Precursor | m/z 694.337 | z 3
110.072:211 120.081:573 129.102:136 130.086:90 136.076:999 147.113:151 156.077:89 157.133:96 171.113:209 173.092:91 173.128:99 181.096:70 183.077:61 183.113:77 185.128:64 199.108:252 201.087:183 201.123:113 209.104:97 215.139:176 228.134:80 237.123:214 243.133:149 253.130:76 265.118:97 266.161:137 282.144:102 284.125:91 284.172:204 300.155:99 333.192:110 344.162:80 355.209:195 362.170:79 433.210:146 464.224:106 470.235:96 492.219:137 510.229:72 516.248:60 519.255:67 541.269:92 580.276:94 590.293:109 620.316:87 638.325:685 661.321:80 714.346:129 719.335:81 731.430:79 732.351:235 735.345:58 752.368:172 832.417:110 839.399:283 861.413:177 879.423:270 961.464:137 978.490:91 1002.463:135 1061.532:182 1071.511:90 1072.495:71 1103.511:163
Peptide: TPTPTYAFVTYSNPADAHK (prob. 0.98)
PTMs: none; Monoisotopic mass: 2079.9902 Da; Share of listed intensity explained: 78%; Backbone bonds with an ion: 15 of 18; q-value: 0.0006; From protein: Uncharacterized protein LOC118274089 isoform X1 (LOC118274089, A0A9R0DBV5); Position in protein: 96-114; Organism: Spodoptera frugiperda
Ions assigned:
110.072 imm. H
120.081 imm. F
129.102 y1-H2O
130.086 y1-NH3
136.076 imm. Y
147.113 y1
171.113 a2
173.128 internal VT-CO
181.096 b2-H2O
183.113 internal VT-H2O
199.108 b2
201.123 internal VT
209.104 internal AH
237.123 internal TY-CO
265.118 internal TY
266.161 y2-H2O
282.144 b3-H2O
284.125 internal PAD
284.172 y2
300.155 b3
344.162 internal PTY-H2O
355.209 y3
362.170 internal PTY
433.210 internal PTYA
470.235 y4
492.219 internal PADAH
541.269 y5
580.276 internal PTYAF
620.316 y6-H2O
638.325 y6
661.321 b6
714.346 b7-H2O
732.351 b7
735.345 y7-NH3
752.368 y7
839.399 y8
861.413 b8-H2O
879.423 b8
978.490 b9
1002.463 y9
1061.532 b10-H2O
1103.511 y10

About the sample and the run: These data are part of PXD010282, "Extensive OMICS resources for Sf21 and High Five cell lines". The study's record names Spodoptera frugiperda and Trichoplusia ni. Sample details: strain: Sf21; material: cells; extract: tryptic peptides, high pH reversed-phase prefractionated; method: MaxQuant Andromeda peak list, HCD FTMS. Proteolysis was carried out with trypsin. These are deconvoluted peaks, so an ion of higher charge, the precursor included, can appear at its 1+ m/z.